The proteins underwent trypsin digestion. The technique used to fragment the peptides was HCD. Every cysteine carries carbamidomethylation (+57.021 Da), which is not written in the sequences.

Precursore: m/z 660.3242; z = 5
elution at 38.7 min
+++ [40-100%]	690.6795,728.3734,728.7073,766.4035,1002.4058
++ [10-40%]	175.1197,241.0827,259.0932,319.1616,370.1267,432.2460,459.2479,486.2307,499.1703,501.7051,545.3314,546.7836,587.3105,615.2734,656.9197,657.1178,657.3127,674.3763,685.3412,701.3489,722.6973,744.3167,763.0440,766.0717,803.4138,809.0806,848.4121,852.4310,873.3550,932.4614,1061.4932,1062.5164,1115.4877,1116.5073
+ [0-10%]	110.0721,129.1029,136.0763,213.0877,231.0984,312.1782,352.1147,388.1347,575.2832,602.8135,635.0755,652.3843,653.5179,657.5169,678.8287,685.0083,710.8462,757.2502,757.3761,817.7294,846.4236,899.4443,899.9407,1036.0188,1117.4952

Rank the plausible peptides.
AREEEEEELLSGKINRHEHYFNQFHR, 99%

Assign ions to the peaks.
H immonium 110.0721, Y immonium 136.0763, y1+ 175.1197, EE-CO internal 231.0984, EE-H2O internal 241.0827, EE internal 259.0932, y2+ 312.1782, EEE-H2O internal 370.1267, EEE internal 388.1347, y3+ 459.2479, b4+ 486.2307, b8++ 501.7051, y4+ 587.3105, b5+ 615.2734, p-NH3^5 656.9197, p-NH3^5 M+1 657.1178, p-NH3^5 M+2 657.3127, p-NH3^5 M+3 657.5169, y16+++ 690.6795, y5+ 701.3489, y17+++ 728.3734, y17+++ M+1 728.7073, b6+ 744.3167, b19+++ 763.0440, y18+++ 766.0717, y18+++ M+1 766.4035, y19+++ 809.0806, y6+ 848.4121, b7+ 873.3550, y13++ 899.4443, y13++ M+1 899.9407, b8+ 1002.4058, b9+ 1115.4877

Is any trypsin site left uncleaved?
n = 3; after R2, K13 and R16.

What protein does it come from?
Calreticulin-3 (CALR3, Q96L12), residues 355 to 380.

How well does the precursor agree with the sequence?
The error is +4.1 ppm relative to the theoretical m/z of 660.3215.

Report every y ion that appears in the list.
y1, y2, y3, y4, y5, y6, y13, y16, y17, y18 and y19.